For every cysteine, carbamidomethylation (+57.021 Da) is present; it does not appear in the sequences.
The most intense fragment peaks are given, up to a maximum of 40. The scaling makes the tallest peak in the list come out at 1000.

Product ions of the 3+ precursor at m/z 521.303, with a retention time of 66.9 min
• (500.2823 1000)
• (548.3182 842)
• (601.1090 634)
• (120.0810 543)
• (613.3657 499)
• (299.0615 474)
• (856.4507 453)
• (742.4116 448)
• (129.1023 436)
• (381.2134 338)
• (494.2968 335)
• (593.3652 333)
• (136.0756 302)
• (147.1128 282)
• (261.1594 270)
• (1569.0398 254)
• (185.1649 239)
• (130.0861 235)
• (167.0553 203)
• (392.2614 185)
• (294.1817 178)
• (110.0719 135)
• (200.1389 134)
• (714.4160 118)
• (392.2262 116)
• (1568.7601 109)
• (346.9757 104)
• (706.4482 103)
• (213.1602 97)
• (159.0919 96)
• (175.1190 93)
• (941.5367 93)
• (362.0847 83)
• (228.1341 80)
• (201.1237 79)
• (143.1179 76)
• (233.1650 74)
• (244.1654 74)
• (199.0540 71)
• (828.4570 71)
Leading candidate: RITELENLVLSFK
Match confidence: 0.99
Share of listed intensity explained: 58% | Bonds covered: 9 of 12 | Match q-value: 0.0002 | Protein match: Cell division protein ZapB (FUT82_02840, A0A0B7GXT1) | Neutral mass: 1560.887 Da
Identified fragments: 500.28 [b4] | 120.08 [immonium F] | 613.37 [b5] | 856.45 [b7] | 742.41 [b6] | 129.10 [y1-H2O] | 381.21 [y3] | 494.30 [y4] | 593.37 [y5] | 147.11 [y1] | 185.16 [internal LV-CO] | 130.09 [y1-NH3] | 294.18 [y2] | 200.14 [internal NL-CO] | 714.42 [a6] | 706.45 [y6] | 213.16 [internal LV] | 228.13 [internal NL] | 201.12 [internal LS] | 828.46 [a7]

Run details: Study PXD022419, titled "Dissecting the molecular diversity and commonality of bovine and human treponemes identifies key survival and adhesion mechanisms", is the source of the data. Sample details: organism: Treponema phagedenis; material: cell pellet. The digestion used trypsin. Tandem mass spectra were obtained on Q Exactive.